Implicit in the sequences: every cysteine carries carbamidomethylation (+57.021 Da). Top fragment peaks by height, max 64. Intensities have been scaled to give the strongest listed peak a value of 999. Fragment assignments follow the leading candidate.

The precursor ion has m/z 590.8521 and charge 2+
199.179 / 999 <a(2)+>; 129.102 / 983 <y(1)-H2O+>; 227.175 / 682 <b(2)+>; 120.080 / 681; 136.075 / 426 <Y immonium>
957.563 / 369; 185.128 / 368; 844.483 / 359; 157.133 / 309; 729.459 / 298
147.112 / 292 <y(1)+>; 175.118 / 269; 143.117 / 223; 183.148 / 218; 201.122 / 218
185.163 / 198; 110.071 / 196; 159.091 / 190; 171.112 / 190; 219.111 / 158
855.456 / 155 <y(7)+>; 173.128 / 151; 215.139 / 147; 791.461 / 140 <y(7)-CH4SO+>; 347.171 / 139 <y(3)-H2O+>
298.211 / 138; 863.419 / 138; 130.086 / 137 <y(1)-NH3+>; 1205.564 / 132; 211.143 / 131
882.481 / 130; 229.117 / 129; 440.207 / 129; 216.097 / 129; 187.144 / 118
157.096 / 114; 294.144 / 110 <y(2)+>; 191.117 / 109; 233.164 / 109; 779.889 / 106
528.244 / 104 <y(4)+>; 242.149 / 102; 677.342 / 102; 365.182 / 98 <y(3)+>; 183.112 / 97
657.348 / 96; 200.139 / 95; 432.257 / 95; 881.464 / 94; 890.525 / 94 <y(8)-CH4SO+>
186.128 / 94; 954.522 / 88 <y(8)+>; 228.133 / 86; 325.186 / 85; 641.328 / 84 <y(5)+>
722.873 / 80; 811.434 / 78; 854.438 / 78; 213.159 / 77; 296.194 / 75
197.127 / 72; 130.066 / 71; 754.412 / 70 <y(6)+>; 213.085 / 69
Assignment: ILVTLLYAM(+15.99)K (confidence 0.99)
Chemical formula: C56H97N11O14S; Mass error: -3.4 ppm; Matched intensity: 37%; Bonds covered: 8 of 9; Observed mass: 1179.690 Da; Stretches of unproven order: none

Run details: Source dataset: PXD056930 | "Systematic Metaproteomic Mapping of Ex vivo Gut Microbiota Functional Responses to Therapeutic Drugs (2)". Conditions of this sample: organism: human gut metagenome; material: feces (ex vivo cultured gut microbiota). Proteins were subjected to digestion with trypsin. MS2 spectra: HCD, acquired on Orbitrap Exploris 480.